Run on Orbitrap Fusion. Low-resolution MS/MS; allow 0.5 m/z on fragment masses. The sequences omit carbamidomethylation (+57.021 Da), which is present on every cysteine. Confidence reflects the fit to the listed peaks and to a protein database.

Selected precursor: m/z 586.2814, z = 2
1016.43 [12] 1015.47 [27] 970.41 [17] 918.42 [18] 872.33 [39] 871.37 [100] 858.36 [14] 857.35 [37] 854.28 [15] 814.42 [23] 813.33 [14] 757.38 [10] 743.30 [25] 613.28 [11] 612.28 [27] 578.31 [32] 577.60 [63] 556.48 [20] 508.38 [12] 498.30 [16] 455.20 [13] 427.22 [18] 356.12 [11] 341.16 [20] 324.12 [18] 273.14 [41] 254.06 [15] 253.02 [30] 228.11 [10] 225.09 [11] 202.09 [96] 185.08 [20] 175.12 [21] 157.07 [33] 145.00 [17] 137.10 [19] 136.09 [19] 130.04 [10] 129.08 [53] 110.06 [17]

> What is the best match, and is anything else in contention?
- SGGVGGSNTNWK(+8.01) [almost certain]

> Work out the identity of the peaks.
137.10,y(1)-H2O
145.00,b(2)
185.08,b(3)-NH3
202.09,b(3)
273.14,a(4)
324.12,y(2)-NH3
341.16,y(2)
427.22,y(8)-H2O++
455.20,y(3)
577.60,precursor-H2O++
757.38,y(6)
813.33,b(10)-H2O
814.42,y(7)
871.37,y(8)
872.33,y(8) isotope
970.41,y(9)

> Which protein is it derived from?
Replication protein A 70 kDa DNA-binding subunit (RPA1, P27694), residues 432 to 443.

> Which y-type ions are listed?
y2, y3, y6, y7, y8 and y9.